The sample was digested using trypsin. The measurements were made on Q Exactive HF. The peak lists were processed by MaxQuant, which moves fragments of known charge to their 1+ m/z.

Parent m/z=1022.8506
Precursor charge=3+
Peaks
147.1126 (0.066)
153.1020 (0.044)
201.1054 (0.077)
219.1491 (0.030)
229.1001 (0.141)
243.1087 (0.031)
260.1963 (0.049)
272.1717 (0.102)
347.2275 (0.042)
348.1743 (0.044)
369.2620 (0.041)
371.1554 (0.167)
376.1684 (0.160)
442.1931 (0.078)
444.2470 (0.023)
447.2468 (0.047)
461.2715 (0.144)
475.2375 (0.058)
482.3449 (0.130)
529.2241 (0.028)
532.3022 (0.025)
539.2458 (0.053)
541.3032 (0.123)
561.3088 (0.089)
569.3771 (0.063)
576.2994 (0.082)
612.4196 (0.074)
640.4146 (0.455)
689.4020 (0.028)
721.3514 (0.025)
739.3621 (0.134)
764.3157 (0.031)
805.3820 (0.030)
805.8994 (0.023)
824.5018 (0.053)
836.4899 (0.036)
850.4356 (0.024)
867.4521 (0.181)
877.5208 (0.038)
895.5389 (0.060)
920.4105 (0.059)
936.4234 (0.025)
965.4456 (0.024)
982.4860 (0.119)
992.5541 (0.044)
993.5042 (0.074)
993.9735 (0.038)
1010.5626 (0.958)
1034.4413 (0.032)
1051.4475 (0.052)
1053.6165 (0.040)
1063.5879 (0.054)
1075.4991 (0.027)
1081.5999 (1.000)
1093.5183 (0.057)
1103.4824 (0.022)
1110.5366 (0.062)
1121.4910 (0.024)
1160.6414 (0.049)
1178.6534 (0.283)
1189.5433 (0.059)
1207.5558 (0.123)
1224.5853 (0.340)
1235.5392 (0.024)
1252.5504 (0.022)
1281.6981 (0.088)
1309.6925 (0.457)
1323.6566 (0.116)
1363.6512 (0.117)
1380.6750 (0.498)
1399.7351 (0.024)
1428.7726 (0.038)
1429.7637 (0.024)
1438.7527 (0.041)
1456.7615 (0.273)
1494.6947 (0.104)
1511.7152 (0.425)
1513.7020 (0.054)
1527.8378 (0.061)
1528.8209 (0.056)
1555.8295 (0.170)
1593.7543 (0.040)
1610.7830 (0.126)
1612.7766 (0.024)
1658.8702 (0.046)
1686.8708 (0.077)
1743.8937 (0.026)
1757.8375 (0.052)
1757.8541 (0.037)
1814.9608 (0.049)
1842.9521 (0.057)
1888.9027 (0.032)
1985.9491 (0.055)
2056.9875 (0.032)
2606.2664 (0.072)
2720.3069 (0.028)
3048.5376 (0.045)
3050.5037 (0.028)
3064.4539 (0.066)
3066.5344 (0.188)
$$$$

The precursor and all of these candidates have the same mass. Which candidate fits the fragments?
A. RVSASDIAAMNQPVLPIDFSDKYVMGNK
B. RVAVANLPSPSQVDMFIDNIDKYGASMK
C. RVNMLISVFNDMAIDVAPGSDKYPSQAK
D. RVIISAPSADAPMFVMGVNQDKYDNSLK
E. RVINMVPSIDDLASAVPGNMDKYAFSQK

Select D (RVIISAPSADAPMFVMGVNQDKYDNSLK).

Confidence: confident
Marked peaks:
mz,ion
147.1126,y(1)
260.1963,y(2)
347.2275,y(3)
461.2715,y(4)
576.2994,y(5)
739.3621,y(6)
867.4521,y(7)
982.4860,y(8)
1110.5366,y(9)
1224.5853,y(10)
1323.6566,y(11)
1380.6750,y(12)
1511.7152,y(13)
1610.7830,y(14)
805.8994,y(14)^2
1757.8541,y(15)
1888.9027,y(16)
1985.9491,y(17)
2056.9875,y(18)
369.2620,b(3)
482.3449,b(4)
569.3771,b(5)
640.4146,b(6)
824.5018,b(8)
895.5389,b(9)
1010.5626,b(10)
1081.5999,b(11)
541.3032,b(11)^2
1178.6534,b(12)
1309.6925,b(13)
1456.7615,b(14)
1555.8295,b(15)
1686.8708,b(16)
1743.8937,b(17)
1842.9521,b(18)
2606.2664,b(24)
2720.3069,b(25)
444.2470,y(4)-17
721.3514,y(6)-18
850.4356,y(7)-17
1093.5183,y(9)-17
1207.5558,y(10)-17
1363.6512,y(12)-17
1494.6947,y(13)-17
1593.7543,y(14)-17
877.5208,b(9)-18
992.5541,b(10)-18
1063.5879,b(11)-18
532.3022,b(11)-18^2
1160.6414,b(12)-18
1438.7527,b(14)-18
612.4196,a(6)
1281.6981,a(13)
1428.7726,a(14)
1527.8378,a(15)
1658.8702,a(16)
1814.9608,a(18)
3066.5344,prec
201.1054,int PM-28
229.1001,int PM
243.1087,int NQ
371.1554,int PSAD
376.1684,int PMF
442.1931,int PSADA
475.2375,int PMFV
539.2458,int PSADAP
1429.7637,a(14) M+1